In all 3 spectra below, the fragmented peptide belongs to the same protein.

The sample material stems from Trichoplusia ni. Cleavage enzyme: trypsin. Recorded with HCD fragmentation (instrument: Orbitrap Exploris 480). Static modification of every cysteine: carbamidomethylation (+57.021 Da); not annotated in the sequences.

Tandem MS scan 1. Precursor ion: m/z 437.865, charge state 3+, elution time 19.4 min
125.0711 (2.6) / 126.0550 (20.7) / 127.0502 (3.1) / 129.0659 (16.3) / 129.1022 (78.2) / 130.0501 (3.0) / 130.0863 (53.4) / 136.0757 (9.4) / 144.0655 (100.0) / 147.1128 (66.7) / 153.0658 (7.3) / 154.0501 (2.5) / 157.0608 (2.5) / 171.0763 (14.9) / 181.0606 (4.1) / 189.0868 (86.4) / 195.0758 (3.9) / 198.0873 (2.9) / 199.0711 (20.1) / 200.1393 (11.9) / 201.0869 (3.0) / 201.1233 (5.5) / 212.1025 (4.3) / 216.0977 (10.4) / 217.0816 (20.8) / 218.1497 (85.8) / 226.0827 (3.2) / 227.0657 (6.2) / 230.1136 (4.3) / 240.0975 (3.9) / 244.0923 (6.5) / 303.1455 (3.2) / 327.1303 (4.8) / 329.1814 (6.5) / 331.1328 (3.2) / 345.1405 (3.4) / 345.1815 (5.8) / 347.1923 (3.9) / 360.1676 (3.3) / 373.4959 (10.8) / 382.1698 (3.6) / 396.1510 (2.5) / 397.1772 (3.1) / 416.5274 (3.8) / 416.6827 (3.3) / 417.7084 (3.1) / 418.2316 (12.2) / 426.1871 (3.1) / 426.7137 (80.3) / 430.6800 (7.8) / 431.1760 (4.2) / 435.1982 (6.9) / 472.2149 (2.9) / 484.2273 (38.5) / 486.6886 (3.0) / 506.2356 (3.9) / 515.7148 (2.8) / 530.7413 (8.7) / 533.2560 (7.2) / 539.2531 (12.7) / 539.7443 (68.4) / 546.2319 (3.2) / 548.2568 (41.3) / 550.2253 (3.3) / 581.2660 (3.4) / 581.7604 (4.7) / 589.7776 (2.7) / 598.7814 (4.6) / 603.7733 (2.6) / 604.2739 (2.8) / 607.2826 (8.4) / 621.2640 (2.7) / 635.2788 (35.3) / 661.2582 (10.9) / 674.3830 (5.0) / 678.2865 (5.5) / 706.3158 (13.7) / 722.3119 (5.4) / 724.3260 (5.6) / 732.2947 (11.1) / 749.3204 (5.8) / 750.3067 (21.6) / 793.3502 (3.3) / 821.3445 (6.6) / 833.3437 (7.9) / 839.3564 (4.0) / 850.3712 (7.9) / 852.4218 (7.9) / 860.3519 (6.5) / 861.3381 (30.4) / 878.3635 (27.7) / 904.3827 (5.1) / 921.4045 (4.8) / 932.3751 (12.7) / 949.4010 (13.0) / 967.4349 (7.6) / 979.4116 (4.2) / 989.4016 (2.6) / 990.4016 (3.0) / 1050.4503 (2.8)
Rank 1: DTQDYRDAEAK, probability 99%
Labelled peaks:
  129.1022 y1-H2O
  130.0863 y1-NH3
  136.0757 immonium Y
  147.1128 y1
  189.0868 a2
  199.0711 b2-H2O
  200.1393 y2-H2O
  201.0869 internal-AE
  201.1233 y2-NH3
  212.1025 internal-TQ-H2O
  216.0977 internal-QD-CO
  217.0816 b2
  218.1497 y2
  230.1136 internal-TQ
  244.0923 internal-QD
  327.1303 b3-H2O
  329.1814 y3-H2O
  345.1405 b3
  345.1815 y6^2+
  347.1923 y3
  417.7084 y7-H2O^2+
  418.2316 y4
  426.7137 y7^2+
  435.1982 internal-DYR
  472.2149 internal-RDAE
  484.2273 y8^2+
  506.2356 internal-YRDA
  533.2560 y5
  539.2531 y9-H2O^2+
  539.7443 y9-NH3^2+
  548.2568 y9^2+
  550.2253 internal-DYRD
  589.7776 y10-H2O^2+
  598.7814 y10^2+
  852.4218 y7

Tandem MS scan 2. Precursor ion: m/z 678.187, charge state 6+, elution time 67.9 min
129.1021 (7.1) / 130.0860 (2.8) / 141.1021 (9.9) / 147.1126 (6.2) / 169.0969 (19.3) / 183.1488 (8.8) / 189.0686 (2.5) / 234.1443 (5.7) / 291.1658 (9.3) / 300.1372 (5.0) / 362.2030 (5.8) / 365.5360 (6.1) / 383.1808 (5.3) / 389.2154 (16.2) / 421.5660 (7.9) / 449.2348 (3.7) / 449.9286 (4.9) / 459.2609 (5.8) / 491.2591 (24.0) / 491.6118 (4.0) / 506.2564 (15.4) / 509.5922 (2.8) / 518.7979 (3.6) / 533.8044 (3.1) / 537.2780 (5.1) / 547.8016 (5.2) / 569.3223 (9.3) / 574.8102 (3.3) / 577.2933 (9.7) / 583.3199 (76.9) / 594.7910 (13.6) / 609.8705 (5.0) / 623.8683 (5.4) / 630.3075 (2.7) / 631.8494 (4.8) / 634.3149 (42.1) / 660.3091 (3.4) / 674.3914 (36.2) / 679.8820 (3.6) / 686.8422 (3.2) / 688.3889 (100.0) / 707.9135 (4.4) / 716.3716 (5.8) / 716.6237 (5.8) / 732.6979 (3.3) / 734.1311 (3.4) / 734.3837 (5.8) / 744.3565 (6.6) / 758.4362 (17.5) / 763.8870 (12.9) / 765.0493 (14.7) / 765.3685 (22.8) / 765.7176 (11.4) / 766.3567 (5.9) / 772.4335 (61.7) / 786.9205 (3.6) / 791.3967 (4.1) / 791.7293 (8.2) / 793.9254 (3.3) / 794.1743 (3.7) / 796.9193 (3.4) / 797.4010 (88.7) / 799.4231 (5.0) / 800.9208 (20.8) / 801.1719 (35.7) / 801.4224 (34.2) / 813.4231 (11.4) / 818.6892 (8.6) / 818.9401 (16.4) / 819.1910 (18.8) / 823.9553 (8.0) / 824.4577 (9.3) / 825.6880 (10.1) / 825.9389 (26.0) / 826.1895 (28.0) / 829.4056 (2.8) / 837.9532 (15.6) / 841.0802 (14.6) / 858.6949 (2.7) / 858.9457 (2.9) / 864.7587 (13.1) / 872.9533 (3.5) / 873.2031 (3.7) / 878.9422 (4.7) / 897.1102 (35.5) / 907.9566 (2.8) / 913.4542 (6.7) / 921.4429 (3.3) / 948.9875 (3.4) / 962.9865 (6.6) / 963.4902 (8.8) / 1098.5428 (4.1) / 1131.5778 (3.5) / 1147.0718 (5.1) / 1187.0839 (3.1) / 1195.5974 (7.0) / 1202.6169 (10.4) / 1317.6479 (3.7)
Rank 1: EHRAPRPHLAPLPAMPPPPERRQDDAPLGVMGAGSAGSK, probability 99%
Labelled peaks:
  129.1021 y1-H2O
  130.0860 y1-NH3
  141.1021 internal-AP-CO
  147.1126 y1
  169.0969 internal-AP
  189.0686 internal-MG
  234.1443 y2
  291.1658 y3
  300.1372 internal-PAM
  362.2030 y4
  365.5360 b9^3+
  383.1808 y9^2+
  389.2154 b10^3+
  421.5660 b11^3+
  449.2348 y5
  459.2609 b12^3+
  491.2591 b8^2+
  491.6118 b13^3+
  506.2564 y6
  547.8016 b9^2+
  574.8102 b10-NH3^2+
  577.2933 y7
  583.3199 b10^2+
  631.8494 b11^2+
  634.3149 y8
  688.3889 b12^2+
  732.6979 y22^3+
  765.0493 y23^3+
  772.4335 b14^2+
  797.4010 y24^3+
  837.9532 b15^2+
  841.0802 y25^3+
  864.7587 y26^3+
  897.1102 y27^3+
  921.4429 y11
  1098.5428 y22^2+
  1131.5778 y13
  1147.0718 y23^2+
  1187.0839 y24-NH3^2+
  1195.5974 y24^2+
  1202.6169 y14
  1317.6479 y15

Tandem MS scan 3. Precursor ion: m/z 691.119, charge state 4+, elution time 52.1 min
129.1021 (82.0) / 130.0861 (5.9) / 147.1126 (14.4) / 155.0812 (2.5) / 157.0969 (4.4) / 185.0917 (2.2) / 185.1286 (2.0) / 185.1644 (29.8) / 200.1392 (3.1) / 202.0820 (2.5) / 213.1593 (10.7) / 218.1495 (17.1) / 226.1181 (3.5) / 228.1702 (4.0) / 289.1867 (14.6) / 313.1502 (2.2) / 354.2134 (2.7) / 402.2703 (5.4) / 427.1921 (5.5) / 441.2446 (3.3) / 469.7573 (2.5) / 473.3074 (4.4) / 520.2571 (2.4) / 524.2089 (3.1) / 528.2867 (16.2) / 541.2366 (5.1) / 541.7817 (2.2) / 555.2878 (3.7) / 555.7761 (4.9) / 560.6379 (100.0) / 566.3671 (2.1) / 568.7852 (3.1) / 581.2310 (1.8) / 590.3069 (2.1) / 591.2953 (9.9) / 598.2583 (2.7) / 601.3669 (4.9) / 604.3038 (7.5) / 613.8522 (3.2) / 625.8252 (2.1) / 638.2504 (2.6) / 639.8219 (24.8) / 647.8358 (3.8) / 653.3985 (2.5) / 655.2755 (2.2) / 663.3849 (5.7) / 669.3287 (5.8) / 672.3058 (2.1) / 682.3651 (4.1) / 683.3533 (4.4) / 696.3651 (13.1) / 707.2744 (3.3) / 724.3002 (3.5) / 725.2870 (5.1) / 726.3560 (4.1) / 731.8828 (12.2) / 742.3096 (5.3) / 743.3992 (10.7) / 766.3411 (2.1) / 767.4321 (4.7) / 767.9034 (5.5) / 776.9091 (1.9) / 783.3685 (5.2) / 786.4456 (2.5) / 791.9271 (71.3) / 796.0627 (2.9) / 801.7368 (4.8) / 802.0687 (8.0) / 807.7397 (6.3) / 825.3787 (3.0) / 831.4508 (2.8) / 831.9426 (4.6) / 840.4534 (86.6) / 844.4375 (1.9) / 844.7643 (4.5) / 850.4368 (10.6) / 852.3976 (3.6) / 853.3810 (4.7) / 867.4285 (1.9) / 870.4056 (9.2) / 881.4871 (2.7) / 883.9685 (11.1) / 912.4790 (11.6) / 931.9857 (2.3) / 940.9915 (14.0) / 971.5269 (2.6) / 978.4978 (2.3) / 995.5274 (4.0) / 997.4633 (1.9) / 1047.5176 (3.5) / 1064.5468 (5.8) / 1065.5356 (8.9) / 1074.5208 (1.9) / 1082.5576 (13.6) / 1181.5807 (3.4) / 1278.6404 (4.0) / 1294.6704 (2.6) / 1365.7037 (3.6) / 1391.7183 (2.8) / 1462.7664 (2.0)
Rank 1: LVKPGASNNGGSPPCVVRGGAGGAGAALAAK, probability 99%
Labelled peaks:
  129.1021 y1-H2O
  130.0861 y1-NH3
  147.1126 y1
  155.0812 internal-PG
  157.0969 internal-SP-CO
  185.0917 internal-SP
  185.1286 internal-AL
  185.1644 a2
  200.1392 y2-H2O
  202.0820 internal-SN
  213.1593 b2
  218.1495 y2
  226.1181 internal-PGA
  228.1702 internal-VK
  289.1867 y3
  313.1502 internal-PGAS
  354.2134 internal-KPGA
  402.2703 y4
  427.1921 internal-PGASN
  441.2446 b9^2+
  469.7573 b10^2+
  473.3074 y5
  528.2867 y18^3+
  541.2366 internal-PGASNN
  541.7817 b12^2+
  560.6379 y19^3+
  566.3671 b6
  590.3069 b13^2+
  601.3669 y7
  613.8522 y15^2+
  653.3985 b7
  663.3849 y16^2+
  743.3992 y17^2+
  786.4456 y10
  791.9271 y18^2+
  807.7397 y28^3+
  831.9426 y19-NH3^2+
  840.4534 y19^2+
  850.4368 y29^3+
  881.4871 b9
  883.9685 y20^2+
  912.4790 y21^2+
  931.9857 y22-H2O^2+
  940.9915 y22^2+
  971.5269 y13
  978.4978 b11-NH3
  995.5274 b11
  1064.5468 b12-H2O
  1065.5356 b12-NH3
  1082.5576 b12

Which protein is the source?
Ataxin-2-like protein (LOC113495904, A0A7E5VQT9).

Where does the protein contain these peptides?
DTQDYRDAEAK (211-221), LVKPGASNNGGSPPCVVRGGAGGAGAALAAK (280-310), EHRAPRPHLAPLPAMPPPPERRQDDAPLGVMGAGSAGSK (313-351).

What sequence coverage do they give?
81 of 905 residues covered (9%).